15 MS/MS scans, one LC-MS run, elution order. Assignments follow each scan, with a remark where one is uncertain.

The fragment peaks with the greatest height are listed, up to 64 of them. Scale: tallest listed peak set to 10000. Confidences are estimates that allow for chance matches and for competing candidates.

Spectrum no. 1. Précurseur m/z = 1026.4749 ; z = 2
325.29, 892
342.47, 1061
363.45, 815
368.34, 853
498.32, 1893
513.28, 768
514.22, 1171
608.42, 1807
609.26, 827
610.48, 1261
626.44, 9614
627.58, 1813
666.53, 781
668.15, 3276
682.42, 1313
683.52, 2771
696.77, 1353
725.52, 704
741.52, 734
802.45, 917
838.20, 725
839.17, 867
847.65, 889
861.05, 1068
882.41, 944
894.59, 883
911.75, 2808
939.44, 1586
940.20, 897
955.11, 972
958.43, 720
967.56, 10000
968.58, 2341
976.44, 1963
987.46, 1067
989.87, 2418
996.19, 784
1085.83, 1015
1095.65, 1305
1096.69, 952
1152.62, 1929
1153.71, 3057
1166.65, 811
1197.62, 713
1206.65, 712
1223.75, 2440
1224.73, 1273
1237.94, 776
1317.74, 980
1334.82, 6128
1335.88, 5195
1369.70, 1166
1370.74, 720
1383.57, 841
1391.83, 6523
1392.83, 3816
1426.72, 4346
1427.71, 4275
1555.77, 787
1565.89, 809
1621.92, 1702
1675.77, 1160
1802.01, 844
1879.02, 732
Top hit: TAEETEPAAK[+57.0215]PEDQPPER, probability 55% / TAEETE[+57.0215]PAAKPEDQPPER, probability 10%
Labelled peaks (first sequence): 498.32 -> y4; 514.22 -> b5-H2O; 608.42 -> y5-H2O; 609.26 -> y5-H2O 13C; 626.44 -> y5; 627.58 -> y5 13C; 696.77 -> y12²⁺; 741.52 -> y6; 802.45 -> y14-H2O²⁺; 882.41 -> b9-H2O; 967.56 -> y8; 968.58 -> y8 13C; 1152.62 -> y9; 1206.65 -> y10-NH3; 1223.75 -> y10; 1224.73 -> y10 13C; 1391.83 -> y12; 1392.83 -> y12 13C; 1426.72 -> b13; 1427.71 -> b13 13C; 1621.92 -> y14

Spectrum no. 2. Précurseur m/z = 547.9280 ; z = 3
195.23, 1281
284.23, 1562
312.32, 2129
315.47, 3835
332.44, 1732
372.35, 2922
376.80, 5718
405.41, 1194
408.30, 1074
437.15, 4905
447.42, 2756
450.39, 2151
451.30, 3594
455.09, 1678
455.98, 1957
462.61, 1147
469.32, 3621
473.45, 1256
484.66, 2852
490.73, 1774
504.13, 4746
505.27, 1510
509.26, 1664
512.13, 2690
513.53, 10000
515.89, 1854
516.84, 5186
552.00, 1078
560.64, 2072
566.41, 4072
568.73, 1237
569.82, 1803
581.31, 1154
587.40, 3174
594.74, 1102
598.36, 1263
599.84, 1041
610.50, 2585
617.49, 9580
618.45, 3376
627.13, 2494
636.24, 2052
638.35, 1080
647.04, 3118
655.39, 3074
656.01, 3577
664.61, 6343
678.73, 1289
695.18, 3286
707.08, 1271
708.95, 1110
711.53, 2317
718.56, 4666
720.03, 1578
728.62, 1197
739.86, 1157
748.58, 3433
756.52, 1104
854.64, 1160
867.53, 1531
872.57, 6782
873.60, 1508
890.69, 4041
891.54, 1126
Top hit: KGEPGPEGD[+57.0215]TGLDGQK, probability 20% / [+57.0215]-KGEPGPEGDTGLDGQK, probability 15% / KGEPGPE[+57.0215]GDTGLDGQK, probability 15% / KGEPGPEGDTGLD[+57.0215]GQK, probability 5%
Labelled peaks (first sequence): 315.47 -> b3; 332.44 -> y3; 376.80 -> b8²⁺; 447.42 -> y4; 469.32 -> b5; 513.53 -> b10²⁺; 560.64 -> y5; 566.41 -> b6; 587.40 -> y11²⁺; 598.36 -> b12²⁺; 617.49 -> y6; 618.45 -> y6 13C; 656.01 -> b13²⁺; 664.61 -> y13²⁺; 718.56 -> y7; 748.58 -> b15²⁺; 890.69 -> y8; 891.54 -> y8 13C

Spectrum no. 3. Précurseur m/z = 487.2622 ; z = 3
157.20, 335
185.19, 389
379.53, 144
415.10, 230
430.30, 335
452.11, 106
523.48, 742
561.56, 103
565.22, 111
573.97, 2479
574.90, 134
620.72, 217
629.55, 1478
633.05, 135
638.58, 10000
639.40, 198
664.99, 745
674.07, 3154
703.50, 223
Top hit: LAETVSRPSD[+57.0215]TVK, probability 65%
Labelled peaks: 157.20 -> a2; 185.19 -> b2; 415.10 -> b4; 430.30 -> y7²⁺; 523.48 -> y9²⁺; 573.97 -> y10²⁺; 629.55 -> y11-H2O²⁺; 638.58 -> y11²⁺; 664.99 -> y12-H2O²⁺; 674.07 -> y12²⁺; 703.50 -> y6

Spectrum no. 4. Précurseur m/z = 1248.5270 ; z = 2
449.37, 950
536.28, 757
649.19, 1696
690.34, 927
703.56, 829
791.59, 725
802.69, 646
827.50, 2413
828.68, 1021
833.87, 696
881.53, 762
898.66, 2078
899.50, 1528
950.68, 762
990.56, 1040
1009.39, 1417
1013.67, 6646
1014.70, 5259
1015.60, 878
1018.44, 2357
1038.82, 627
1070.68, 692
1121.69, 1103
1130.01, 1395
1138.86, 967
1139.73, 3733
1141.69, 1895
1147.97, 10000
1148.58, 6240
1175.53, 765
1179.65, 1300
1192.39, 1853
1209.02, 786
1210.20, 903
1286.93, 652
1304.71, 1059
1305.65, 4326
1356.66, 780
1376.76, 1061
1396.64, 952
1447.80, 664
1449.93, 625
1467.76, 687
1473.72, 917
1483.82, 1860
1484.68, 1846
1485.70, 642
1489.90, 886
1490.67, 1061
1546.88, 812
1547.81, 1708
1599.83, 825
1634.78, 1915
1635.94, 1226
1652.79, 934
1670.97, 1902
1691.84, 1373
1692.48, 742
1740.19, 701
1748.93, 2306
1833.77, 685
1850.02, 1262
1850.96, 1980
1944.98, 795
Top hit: SDPYGQTGGSGNAYQN[+0.9840]AYQSSGASK, probability 70% / SDPYGQTGGSGNAYQ[+0.9840]NAYQSSGASK, probability 10%
Labelled peaks (first sequence): 449.37 -> y5; 536.28 -> y6; 827.50 -> y8; 828.68 -> y8 13C; 881.53 -> y9-NH3; 898.66 -> y9; 899.50 -> y9 13C; 950.68 -> b10; 990.56 -> b11-NH3; 1013.67 -> y10; 1014.70 -> y10 13C; 1121.69 -> b12; 1138.86 -> y23-H2O²⁺; 1141.69 -> y11; 1147.97 -> y23²⁺; 1175.53 -> b13-NH3; 1286.93 -> y12-H2O; 1304.71 -> y12; 1483.82 -> b15; 1484.68 -> b15 13C; 1489.90 -> y14; 1546.88 -> y15; 1652.79 -> b17-NH3

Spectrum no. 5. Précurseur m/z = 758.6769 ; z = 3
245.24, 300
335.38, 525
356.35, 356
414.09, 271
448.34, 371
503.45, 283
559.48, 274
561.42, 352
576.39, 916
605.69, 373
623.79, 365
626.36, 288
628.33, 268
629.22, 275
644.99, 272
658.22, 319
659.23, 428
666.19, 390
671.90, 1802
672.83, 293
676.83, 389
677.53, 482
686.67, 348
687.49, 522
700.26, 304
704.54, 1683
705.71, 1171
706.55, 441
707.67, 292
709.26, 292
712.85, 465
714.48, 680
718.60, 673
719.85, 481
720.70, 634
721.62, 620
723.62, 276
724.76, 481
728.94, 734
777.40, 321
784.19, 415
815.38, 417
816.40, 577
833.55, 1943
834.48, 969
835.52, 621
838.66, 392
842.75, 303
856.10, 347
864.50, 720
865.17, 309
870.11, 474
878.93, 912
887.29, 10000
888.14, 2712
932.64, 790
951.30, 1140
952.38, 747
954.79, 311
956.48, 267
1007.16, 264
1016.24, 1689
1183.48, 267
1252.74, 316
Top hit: DEEKPRPS[+27.9949]GTGC[+57.0215]VEQQIC[+57.0215]R, probability 55% / DEEKPRPSGT[+27.9949]GC[+57.0215]VEQQIC[+57.0215]R, probability 30%
Organism: Drosophila melanogaster
Labelled peaks (first sequence): 245.24 -> b2; 335.38 -> y2; 356.35 -> b3-H2O; 448.34 -> y3; 576.39 -> y4; 671.90 -> b12²⁺; 687.49 -> y5-NH3; 704.54 -> y5; 833.55 -> y6; 834.48 -> y6 13C; 838.66 -> y14²⁺; 887.29 -> y15²⁺; 932.64 -> y7; 951.30 -> y16²⁺

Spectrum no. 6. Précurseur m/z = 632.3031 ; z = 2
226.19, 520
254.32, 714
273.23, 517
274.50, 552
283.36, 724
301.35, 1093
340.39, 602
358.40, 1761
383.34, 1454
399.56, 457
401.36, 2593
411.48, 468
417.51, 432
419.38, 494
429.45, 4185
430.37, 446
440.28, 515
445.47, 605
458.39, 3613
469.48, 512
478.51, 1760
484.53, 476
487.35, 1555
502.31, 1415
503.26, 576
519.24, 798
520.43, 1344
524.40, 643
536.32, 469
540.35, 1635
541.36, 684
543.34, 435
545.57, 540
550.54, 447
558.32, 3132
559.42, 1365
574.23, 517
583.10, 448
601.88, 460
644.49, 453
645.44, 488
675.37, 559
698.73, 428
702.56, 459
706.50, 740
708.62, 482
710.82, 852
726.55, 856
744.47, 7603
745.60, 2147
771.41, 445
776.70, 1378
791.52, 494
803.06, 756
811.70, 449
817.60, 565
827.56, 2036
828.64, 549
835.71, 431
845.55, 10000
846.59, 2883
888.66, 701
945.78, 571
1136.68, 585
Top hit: [+27.9949]-FDKTWEAGPGK, probability 85%
Matched intensity: 67%; Organism: Drosophila melanogaster
Labelled peaks: 273.23 -> b2-H2O; 283.36 -> y3-H2O; 301.35 -> y3; 340.39 -> y4-H2O; 358.40 -> y4; 401.36 -> b3-H2O; 419.38 -> b3; 429.45 -> y5; 430.37 -> y5 13C; 478.51 -> y9-H2O²⁺; 487.35 -> y9²⁺; 502.31 -> b4-H2O; 503.26 -> b4-H2O 13C; 520.43 -> b4; 540.35 -> y6-H2O; 558.32 -> y6; 559.42 -> y6 13C; 706.50 -> b5; 726.55 -> y7-H2O; 744.47 -> y7; 745.60 -> y7 13C; 817.60 -> b6-H2O; 827.56 -> y8-H2O; 845.55 -> y8; 846.59 -> y8 13C

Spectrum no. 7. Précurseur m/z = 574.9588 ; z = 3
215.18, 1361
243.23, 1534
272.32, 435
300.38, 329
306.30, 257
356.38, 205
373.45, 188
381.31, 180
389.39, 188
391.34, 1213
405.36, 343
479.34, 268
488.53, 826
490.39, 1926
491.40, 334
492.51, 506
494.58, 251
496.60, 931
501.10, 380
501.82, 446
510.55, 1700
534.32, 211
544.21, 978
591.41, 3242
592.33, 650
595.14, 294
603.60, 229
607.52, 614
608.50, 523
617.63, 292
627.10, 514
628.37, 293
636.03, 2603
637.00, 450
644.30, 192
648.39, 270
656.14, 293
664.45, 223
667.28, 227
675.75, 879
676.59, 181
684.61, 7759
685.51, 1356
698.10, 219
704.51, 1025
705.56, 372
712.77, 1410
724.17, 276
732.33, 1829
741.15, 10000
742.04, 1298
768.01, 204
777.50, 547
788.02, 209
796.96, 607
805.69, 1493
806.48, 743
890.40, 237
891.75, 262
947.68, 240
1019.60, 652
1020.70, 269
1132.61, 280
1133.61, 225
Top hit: LELPHE[+57.0215]NELTVSER, probability 35% / LELPH[+57.0215]ENELTVSER, probability 25% / LELPHENE[+57.0215]LTVSER, probability 15%
Labelled peaks (first sequence): 215.18 -> a2; 243.23 -> b2; 356.38 -> b3; 391.34 -> y3; 490.39 -> y4; 491.40 -> y4 13C; 510.55 -> b8²⁺; 591.41 -> y5; 592.33 -> y5 13C; 617.63 -> b10²⁺; 636.03 -> y10²⁺; 684.61 -> y11²⁺; 704.51 -> y6; 705.56 -> y6 13C; 741.15 -> y12²⁺; 805.69 -> y13²⁺; 947.68 -> y8; 1019.60 -> b8; 1020.70 -> b8 13C; 1132.61 -> b9

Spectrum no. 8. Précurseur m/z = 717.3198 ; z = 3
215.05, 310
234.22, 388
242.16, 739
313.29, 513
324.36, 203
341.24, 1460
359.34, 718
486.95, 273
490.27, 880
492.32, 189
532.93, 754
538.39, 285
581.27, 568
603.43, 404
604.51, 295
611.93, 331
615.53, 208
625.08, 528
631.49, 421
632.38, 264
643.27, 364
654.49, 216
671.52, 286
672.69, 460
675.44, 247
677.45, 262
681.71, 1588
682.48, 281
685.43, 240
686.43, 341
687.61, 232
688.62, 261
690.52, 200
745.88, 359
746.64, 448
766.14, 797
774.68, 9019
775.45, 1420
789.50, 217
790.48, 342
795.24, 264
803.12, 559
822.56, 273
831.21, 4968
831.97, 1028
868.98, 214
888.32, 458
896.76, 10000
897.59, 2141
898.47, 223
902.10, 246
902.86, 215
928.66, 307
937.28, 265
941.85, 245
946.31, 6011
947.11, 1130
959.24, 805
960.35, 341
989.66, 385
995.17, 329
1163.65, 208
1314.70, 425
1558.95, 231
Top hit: [+57.0215]-DSVMLGEISPHHDYYDSK, probability 45% / D[+57.0215]SVMLGEISPHHDYYDSK, probability 30%
Labelled peaks (first sequence): 234.22 -> y2; 242.16 -> b2-H2O; 341.24 -> b3-H2O; 359.34 -> b3; 490.27 -> b4; 581.27 -> y9²⁺; 675.44 -> y5; 681.71 -> y11²⁺; 745.88 -> y12²⁺; 774.68 -> y13²⁺; 789.50 -> b7; 790.48 -> y6; 831.21 -> y14²⁺; 896.76 -> y15²⁺; 946.31 -> y16²⁺; 959.24 -> b16²⁺

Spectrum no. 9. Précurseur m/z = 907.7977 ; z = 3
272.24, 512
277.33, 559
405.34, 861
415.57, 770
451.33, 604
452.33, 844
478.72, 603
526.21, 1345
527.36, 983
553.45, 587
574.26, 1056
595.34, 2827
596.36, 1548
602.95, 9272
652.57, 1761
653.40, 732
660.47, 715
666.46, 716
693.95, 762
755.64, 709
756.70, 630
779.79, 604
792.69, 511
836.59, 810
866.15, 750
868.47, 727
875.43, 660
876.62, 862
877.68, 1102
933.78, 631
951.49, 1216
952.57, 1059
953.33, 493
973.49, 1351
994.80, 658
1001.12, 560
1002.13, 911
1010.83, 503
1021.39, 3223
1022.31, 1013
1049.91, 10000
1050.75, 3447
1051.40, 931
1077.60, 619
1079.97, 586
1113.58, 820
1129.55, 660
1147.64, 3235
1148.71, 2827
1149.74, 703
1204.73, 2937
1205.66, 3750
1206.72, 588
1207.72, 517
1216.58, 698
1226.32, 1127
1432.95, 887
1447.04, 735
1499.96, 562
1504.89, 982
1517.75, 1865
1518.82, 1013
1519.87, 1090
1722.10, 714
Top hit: no reliable match

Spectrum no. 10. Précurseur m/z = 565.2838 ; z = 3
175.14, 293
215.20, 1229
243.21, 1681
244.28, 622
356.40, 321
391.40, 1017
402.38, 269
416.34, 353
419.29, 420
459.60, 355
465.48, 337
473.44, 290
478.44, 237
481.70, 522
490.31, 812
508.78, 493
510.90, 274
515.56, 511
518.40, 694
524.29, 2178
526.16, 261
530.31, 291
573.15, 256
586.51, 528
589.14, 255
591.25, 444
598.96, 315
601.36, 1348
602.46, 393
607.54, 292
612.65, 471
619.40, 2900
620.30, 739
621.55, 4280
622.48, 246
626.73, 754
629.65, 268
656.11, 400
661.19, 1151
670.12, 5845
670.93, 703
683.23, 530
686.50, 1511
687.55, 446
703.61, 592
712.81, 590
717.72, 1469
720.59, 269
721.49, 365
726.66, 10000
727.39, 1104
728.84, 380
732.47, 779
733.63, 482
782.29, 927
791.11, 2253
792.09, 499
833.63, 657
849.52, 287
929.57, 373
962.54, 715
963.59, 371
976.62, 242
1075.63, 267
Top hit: LELPHENELTVS[+27.9949]ER, probability 70% / LELPHENELT[+27.9949]VSER, probability 20%
Organism: Drosophila melanogaster
Labelled peaks (first sequence): 175.14 -> y1; 215.20 -> a2; 243.21 -> b2; 356.40 -> b3; 419.29 -> y3; 518.40 -> y4; 601.36 -> y5-H2O; 602.46 -> y5-H2O 13C; 619.40 -> y5; 620.30 -> y5 13C; 621.55 -> y10²⁺; 670.12 -> y11²⁺; 717.72 -> y12-H2O²⁺; 726.66 -> y12²⁺; 732.47 -> y6; 733.63 -> y6 13C; 782.29 -> y13-H2O²⁺ or y13-NH3²⁺; 791.11 -> y13²⁺; 833.63 -> b7; 962.54 -> b8; 963.59 -> b8 13C; 1075.63 -> b9

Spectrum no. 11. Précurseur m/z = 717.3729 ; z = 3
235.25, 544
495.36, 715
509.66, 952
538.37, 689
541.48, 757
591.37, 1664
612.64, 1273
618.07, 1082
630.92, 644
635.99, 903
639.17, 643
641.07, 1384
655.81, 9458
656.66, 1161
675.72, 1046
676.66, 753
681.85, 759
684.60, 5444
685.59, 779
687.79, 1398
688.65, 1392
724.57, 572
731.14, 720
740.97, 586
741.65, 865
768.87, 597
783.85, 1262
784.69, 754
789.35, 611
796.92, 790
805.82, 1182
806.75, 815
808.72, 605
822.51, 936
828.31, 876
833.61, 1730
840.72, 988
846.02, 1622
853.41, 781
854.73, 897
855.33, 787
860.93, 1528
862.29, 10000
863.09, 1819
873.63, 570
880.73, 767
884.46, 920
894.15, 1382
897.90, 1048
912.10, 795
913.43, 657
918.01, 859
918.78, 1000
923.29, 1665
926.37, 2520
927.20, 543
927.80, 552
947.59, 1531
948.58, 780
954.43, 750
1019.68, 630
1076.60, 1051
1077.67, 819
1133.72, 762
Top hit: unknown

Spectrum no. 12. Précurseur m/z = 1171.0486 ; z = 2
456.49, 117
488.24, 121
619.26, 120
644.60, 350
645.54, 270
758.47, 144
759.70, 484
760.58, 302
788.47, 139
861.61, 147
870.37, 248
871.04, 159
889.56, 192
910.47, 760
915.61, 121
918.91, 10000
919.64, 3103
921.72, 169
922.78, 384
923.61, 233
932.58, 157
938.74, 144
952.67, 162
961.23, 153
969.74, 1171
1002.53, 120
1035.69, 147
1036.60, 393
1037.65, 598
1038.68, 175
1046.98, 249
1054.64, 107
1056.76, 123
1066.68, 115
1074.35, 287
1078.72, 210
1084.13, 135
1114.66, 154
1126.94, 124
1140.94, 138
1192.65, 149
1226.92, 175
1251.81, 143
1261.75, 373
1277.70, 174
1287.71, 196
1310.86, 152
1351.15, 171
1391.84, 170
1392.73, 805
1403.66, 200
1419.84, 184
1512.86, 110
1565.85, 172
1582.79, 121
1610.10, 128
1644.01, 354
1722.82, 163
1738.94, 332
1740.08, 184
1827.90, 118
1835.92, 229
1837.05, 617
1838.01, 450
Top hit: SSTETPPSYNQLNYNEN[+0.9840]LLR, probability 45% / SSTETPPSYNQLNYN[+0.9840]ENLLR, probability 35% / SSTETPPSYNQLN[+0.9840]YNENLLR, probability 10%
Organism: Drosophila melanogaster
Labelled peaks (first sequence): 870.37 -> y14²⁺; 918.91 -> y15²⁺; 1036.60 -> y8; 1738.94 -> y14; 1740.08 -> y14 13C; 1835.92 -> y15

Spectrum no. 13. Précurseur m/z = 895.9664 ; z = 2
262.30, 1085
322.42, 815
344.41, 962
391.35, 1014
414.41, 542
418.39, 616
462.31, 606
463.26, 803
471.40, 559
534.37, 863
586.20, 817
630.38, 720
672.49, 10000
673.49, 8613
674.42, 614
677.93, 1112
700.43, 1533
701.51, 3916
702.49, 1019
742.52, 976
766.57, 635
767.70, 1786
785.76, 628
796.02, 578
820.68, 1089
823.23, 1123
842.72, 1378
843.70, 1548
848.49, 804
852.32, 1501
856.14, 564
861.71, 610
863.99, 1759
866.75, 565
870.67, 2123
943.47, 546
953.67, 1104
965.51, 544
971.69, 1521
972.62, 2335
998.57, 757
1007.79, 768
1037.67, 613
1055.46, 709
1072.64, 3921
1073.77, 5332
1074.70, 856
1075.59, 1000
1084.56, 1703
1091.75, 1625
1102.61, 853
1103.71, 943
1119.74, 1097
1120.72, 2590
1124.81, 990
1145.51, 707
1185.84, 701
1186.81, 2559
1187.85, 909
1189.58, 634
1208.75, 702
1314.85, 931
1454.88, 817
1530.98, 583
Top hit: ATFASQITT[+27.9949]GIPIAESR, probability 55% / ATFASQIT[+27.9949]TGIPIAESR, probability 20% / ATFASQITTGIPIAES[+27.9949]R, probability 5%
Organism: Drosophila melanogaster
Labelled peaks (first sequence): 262.30 -> y2; 391.35 -> y3 or b4; 462.31 -> y4; 672.49 -> y6; 785.76 -> y7; 820.68 -> b8; 842.72 -> y8; 953.67 -> y9-H2O; 971.69 -> y9; 1072.64 -> y10; 1091.75 -> a11; 1102.61 -> b11-NH3; 1119.74 -> b11; 1185.84 -> y11; 1454.88 -> y14-NH3

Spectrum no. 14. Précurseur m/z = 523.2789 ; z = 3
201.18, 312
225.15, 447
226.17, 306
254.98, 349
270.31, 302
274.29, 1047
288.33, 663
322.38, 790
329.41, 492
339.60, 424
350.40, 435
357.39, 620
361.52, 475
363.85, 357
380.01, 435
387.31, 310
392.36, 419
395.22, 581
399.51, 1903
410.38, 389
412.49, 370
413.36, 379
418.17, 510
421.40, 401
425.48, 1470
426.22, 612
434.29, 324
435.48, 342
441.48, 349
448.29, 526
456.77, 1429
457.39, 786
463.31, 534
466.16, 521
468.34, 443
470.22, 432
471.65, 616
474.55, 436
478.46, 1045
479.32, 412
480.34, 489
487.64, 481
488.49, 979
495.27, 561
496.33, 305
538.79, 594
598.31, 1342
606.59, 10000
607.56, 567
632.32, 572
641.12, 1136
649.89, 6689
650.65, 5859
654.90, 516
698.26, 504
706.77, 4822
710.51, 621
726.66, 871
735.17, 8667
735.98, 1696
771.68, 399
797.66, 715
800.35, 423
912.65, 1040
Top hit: VGLSWLDSD[+57.0215]LHLR, probability 80% / VGLSWLDSDLH[+57.0215]LR, probability 5%
Labelled peaks (first sequence): 270.31 -> b3; 288.33 -> y2; 357.39 -> b4; 399.51 -> y6²⁺; 425.48 -> y3; 456.77 -> y7²⁺; 606.59 -> y9²⁺; 641.12 -> b11²⁺ or y10-H2O²⁺; 649.89 -> y10²⁺; 706.77 -> y11²⁺; 710.51 -> y5; 735.17 -> y12²⁺; 771.68 -> b7; 797.66 -> y6; 912.65 -> y7

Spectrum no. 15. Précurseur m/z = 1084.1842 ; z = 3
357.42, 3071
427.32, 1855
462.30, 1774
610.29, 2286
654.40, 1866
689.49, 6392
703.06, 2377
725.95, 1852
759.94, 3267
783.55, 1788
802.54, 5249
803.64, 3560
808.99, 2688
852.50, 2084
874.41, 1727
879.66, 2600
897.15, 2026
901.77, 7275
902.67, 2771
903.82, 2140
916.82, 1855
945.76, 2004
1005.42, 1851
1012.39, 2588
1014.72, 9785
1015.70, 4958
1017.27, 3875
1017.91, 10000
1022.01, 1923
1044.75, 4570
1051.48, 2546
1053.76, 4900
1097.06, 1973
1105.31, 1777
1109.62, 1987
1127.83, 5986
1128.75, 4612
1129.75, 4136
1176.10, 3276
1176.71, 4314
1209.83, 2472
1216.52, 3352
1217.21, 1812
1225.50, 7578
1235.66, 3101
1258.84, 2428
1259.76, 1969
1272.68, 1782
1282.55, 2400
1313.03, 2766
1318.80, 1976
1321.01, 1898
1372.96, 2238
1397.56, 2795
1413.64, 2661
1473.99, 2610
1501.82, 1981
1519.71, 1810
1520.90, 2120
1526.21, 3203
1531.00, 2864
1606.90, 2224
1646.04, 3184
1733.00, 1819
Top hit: EAPEEARPDNYM[+15.9949]VSN[+0.9840]GTNMLLVIC[+57.0215]ATPIK, probability 75% / EAPEEARP[+15.9949]DNYMVSN[+0.9840]GTNMLLVIC[+57.0215]ATPIK, probability 5%
Labelled peaks (first sequence): 357.42 -> y3; 427.32 -> b4; 689.49 -> y6; 759.94 -> b13²⁺; 783.55 -> b7; 802.54 -> y7; 901.77 -> y8; 902.67 -> y8 13C; 916.82 -> y17²⁺; 1014.72 -> y9; 1015.70 -> y9 13C; 1017.91 -> y27³⁺; 1053.76 -> b19-H2O²⁺; 1109.62 -> b10; 1127.83 -> y10; 1225.50 -> b22²⁺; 1258.84 -> y11; 1259.76 -> y11 13C; 1272.68 -> b11; 1313.03 -> y23²⁺; 1372.96 -> y12; 1397.56 -> b25²⁺; 1473.99 -> y13; 1501.82 -> b13-NH3; 1526.21 -> y27²⁺; 1531.00 -> y14; 1646.04 -> y15; 1733.00 -> y16

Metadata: Species sampled: Drosophila melanogaster. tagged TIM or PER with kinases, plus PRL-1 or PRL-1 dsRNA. Digest: trypsin. Spectra from LTQ Orbitrap Elite, fragmentation method CID. MS2 resolution: low (0.5 m/z tolerance).